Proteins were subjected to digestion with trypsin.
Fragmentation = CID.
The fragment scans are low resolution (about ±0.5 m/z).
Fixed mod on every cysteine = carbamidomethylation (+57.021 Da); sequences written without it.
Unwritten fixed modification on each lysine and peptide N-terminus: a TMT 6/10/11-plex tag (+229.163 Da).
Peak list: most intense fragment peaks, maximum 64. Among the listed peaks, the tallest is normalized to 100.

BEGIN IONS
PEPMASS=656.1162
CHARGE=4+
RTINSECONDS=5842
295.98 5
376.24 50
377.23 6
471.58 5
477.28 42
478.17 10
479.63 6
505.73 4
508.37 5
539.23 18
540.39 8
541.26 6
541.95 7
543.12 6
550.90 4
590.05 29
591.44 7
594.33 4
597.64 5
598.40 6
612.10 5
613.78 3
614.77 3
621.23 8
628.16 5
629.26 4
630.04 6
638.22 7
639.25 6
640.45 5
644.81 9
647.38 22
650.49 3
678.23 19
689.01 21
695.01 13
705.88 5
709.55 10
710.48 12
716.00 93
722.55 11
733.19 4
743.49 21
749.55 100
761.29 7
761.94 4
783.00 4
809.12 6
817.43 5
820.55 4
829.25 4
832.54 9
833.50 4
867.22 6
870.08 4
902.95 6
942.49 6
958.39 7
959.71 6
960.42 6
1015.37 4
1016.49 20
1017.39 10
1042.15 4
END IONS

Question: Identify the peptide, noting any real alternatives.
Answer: ELEDLEGYQNTIVAGGLITK (0.99)

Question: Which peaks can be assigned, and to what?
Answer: 376.24 = y(1) | 377.23 = y(1) isotope | 477.28 = y(2) | 478.17 = y(2) isotope | 590.05 = y(3) | 710.48 = b(10)^2+ | 716.00 = b(4) | 722.55 = y(12)^2+ | 817.43 = y(6) | 829.25 = b(5) | 832.54 = y(14)^2+ | 958.39 = b(6) | 1015.37 = b(7) | 1016.49 = b(17)^2+

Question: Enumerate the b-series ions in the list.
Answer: b4, b5, b6, b7, b10 and b17.

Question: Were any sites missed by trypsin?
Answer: Zero.